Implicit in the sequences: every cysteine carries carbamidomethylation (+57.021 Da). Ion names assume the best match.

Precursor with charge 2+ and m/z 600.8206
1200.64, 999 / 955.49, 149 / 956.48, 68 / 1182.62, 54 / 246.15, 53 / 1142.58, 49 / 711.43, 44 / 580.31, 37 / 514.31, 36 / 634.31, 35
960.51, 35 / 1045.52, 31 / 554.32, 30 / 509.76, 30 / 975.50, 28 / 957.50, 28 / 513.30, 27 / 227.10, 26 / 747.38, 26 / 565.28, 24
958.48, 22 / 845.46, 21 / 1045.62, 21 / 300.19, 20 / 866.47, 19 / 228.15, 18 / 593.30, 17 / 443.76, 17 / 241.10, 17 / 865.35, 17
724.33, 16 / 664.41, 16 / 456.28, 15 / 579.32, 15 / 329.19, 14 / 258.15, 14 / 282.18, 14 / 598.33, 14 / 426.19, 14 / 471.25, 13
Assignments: [(246.15, "y2 +AR"), (228.15, "b2 +RA"), (598.33, "b5 +EQL"), (711.43, "b6 +L"), (955.49, "b8 +Q(+0.98)D"), (956.48, "y8-NH3"), (329.19, "a3"), (1200.64, "parent")]
Best match: RAEQLLQ(+0.98)DAR 0.45; something unlisted 0.55
Measured neutral mass: 1199.627 Da

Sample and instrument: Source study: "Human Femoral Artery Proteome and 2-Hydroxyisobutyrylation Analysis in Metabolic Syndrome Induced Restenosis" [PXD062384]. Origin (species): Homo sapiens. Protease: trypsin. Source instrument: timsTOF Pro. Fragments with a clear isotope pattern were recalculated as singly charged ions.